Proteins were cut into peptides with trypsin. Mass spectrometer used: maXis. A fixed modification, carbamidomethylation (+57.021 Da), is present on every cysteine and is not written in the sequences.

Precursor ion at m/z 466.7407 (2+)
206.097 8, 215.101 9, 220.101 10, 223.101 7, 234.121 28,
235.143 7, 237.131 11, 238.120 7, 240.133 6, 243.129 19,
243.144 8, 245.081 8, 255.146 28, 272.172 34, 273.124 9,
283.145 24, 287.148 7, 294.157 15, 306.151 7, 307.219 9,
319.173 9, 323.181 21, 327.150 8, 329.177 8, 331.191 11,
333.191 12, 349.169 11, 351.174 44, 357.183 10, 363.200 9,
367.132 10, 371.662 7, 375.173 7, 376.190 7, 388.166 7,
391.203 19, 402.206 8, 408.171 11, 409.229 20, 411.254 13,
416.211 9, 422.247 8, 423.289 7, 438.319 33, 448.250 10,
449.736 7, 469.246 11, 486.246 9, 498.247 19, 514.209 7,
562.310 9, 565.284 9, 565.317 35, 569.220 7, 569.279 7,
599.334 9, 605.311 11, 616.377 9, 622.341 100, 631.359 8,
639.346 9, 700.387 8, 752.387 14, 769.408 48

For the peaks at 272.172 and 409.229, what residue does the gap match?
The difference is 137.057, which corresponds to histidine (H), residue mass 137.059.

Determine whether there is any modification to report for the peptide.
No.

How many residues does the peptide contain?
Number of residues: 8.

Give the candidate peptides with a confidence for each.
1. YFGGVHPR, probability 99%

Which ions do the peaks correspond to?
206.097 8 [unassigned], 215.101 9 [unassigned], 220.101 10 [unassigned], 223.101 7 [unassigned], 234.121 28 [unassigned],
235.143 7 [unassigned], 237.131 11 [unassigned], 238.120 7 [unassigned], 240.133 6 [unassigned], 243.129 19 [unassigned],
243.144 8 [unassigned], 245.081 8 [unassigned], 255.146 28 [y2-NH3], 272.172 34 [y2], 273.124 9 [unassigned],
283.145 24 [a2], 287.148 7 [unassigned], 294.157 15 [internal-GVH], 306.151 7 [unassigned], 307.219 9 [unassigned],
319.173 9 [unassigned], 323.181 21 [unassigned], 327.150 8 [unassigned], 329.177 8 [unassigned], 331.191 11 [unassigned],
333.191 12 [unassigned], 349.169 11 [unassigned], 351.174 44 [internal-GGVH], 357.183 10 [unassigned], 363.200 9 [unassigned],
367.132 10 [unassigned], 371.662 7 [unassigned], 375.173 7 [unassigned], 376.190 7 [unassigned], 388.166 7 [unassigned],
391.203 19 [unassigned], 402.206 8 [unassigned], 408.171 11 [unassigned], 409.229 20 [y3], 411.254 13 [unassigned],
416.211 9 [unassigned], 422.247 8 [unassigned], 423.289 7 [unassigned], 438.319 33 [unassigned], 448.250 10 [unassigned],
449.736 7 [unassigned], 469.246 11 [unassigned], 486.246 9 [unassigned], 498.247 19 [unassigned], 514.209 7 [unassigned],
562.310 9 [unassigned], 565.284 9 [unassigned], 565.317 35 [y5], 569.220 7 [unassigned], 569.279 7 [unassigned],
599.334 9 [unassigned], 605.311 11 [y6-NH3], 616.377 9 [unassigned], 622.341 100 [y6], 631.359 8 [unassigned],
639.346 9 [unassigned], 700.387 8 [unassigned], 752.387 14 [y7-NH3], 769.408 48 [y7]

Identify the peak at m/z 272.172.
The peak at m/z 272.172 is assigned to y2, which represents the last 2 residues (PR), charge 1+.